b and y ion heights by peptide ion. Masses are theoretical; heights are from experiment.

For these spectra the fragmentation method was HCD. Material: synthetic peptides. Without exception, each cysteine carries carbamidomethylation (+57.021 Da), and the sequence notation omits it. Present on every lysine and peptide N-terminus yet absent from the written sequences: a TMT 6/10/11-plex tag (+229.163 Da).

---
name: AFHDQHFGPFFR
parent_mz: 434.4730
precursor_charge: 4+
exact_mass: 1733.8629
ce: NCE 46
x: [175.119, 283.658, 293.171, 301.207, 303.157, 322.187, 350.684, 414.714, 448.276, 469.256, 483.243, 566.309, 585.335, 623.330, 700.362, 770.398, 828.420]
I: [50, 5, 27, 91, 2, 25, 40, 10, 100, 39, 2, 17, 16, 22, 64, 7, 14]
assignment: ["y1", "y4^2", "b3^2", "b1", "y7^3", "y2", "b4^2", "b5^2", "b2", "y3", "b6^2", "y4", "b3", "y5", "b4", "y6", "b5"]

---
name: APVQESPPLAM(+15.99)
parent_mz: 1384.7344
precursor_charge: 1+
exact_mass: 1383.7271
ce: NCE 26
x: [301.207, 398.260, 447.227, 497.328, 544.280, 625.387, 631.312, 754.430, 841.462, 888.413, 938.514, 1084.534, 1148.651, 1219.688]
I: [8, 1, 1, 8, 65, 14, 7, 47, 100, 4, 7, 27, 27, 62]
assignment: ["b1", "b2", "y4", "b3", "y5", "b4", "y6", "b5", "b6", "y8", "b7", "y10", "b9", "b10"]

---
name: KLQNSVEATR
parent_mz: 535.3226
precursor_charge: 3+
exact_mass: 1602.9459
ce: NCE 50
x: [175.119, 276.167, 294.218, 347.204, 350.760, 414.789, 471.810, 476.246, 515.326, 575.315, 587.428, 662.347, 776.390, 904.448, 942.614, 1017.532]
I: [100, 3, 15, 19, 8, 18, 26, 5, 17, 5, 5, 5, 5, 4, 3, 7]
assignment: ["y1", "y2", "b1^2", "y3", "b2^2", "b3^2", "b4^2", "y4", "b5^2", "y5", "b1", "y6", "y7", "y8", "b4", "y9"]

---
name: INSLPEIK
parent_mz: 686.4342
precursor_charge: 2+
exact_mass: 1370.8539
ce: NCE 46
x: [343.254, 376.276, 457.297, 489.360, 544.329, 618.402, 657.413, 715.455, 754.466, 828.539, 883.509, 915.571, 996.593]
I: [58, 68, 88, 42, 100, 10, 29, 71, 2, 4, 8, 2, 2]
assignment: ["b1", "y1", "b2", "y2", "b3", "y3", "b4", "y4", "b5", "y5", "b6", "y6", "b7"]